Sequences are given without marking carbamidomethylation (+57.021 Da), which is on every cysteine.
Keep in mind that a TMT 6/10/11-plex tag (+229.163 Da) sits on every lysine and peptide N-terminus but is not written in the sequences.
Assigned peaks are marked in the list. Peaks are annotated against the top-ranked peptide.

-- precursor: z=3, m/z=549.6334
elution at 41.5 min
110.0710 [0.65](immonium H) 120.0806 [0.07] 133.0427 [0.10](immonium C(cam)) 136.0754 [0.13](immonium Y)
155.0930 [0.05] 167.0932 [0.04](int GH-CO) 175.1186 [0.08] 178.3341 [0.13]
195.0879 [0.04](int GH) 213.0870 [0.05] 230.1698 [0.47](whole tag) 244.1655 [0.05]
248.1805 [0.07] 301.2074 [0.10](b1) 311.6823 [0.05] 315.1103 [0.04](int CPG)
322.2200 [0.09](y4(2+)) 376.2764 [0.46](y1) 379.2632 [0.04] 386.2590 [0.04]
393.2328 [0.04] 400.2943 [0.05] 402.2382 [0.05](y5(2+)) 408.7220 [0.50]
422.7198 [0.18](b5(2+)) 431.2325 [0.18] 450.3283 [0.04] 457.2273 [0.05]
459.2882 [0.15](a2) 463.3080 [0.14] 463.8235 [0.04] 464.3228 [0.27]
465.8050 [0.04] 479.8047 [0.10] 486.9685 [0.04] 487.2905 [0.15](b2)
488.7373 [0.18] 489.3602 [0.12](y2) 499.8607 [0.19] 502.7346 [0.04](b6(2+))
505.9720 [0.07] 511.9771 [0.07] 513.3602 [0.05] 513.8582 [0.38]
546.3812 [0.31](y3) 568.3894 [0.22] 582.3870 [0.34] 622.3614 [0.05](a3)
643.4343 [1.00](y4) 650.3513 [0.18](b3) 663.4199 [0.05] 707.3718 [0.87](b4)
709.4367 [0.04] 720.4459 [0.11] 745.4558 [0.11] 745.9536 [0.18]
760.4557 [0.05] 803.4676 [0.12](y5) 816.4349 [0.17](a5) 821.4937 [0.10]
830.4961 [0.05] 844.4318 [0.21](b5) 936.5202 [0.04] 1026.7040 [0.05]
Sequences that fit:
1. AWYGHCPGLK: 99%
Mods: only the fixed ones
Elemental formula: C71[13C]8H117N17[15N]2O17S
Calculated mass: 1645.8805 Da
Precursor error: -1.3 ppm
Share of listed intensity explained: 57%
Bonds covered: 9 of 9
Protein: Pyruvate dehydrogenase E1 component subunit beta, mitochondrial (PDHB, P11177)
Location: 164-173
Neutral mass: 1645.878 Da
Cleavage: one end was not made by the enzyme

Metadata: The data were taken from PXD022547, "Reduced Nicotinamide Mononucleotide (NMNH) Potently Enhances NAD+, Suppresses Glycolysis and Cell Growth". Sample species: Homo sapiens. Conditions of this sample: material: cultured cells. Proteolytic enzyme: trypsin. Mass spectrometer: Orbitrap Fusion Lumos. Fragmentation method: HCD.